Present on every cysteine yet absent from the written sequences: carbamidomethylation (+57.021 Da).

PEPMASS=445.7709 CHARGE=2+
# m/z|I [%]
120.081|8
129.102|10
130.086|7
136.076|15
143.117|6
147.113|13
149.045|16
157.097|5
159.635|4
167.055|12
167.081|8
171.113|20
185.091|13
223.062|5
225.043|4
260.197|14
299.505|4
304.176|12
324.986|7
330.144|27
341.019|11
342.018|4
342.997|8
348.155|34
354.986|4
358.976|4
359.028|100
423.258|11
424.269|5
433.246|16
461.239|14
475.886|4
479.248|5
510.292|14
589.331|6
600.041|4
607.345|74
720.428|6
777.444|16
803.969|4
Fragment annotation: y1 +K 147.113, y2 +L 260.197, y3 +Y 423.258, y4 +S 510.292, y5 +P 607.345, y5(2+) 304.176, y6 +L 720.428, y7 +G 777.444, b2 +LG 171.113, y1-18 129.102, y1-17 130.086, y5-18 589.331, a2 143.117, internal-PSY-18 330.144, internal-PSY 348.155, internal-LPSY 461.239, Y immonium 136.076
Shortlist:
  LGLPSYLK: very strong
PTMs: none; Elemental formula: C43H71N9O11; Intensity explained: 54%; Bond coverage: 7 of 7; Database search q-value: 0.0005; Observed mass: 889.527 Da; Residues the ladder does not order: none

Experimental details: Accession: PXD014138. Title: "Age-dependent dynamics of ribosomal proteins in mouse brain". Sampled organism(s): Mus musculus. Experimental condition: strain: CD-1 IGS. The protease here was trypsin. The data come from Orbitrap Fusion.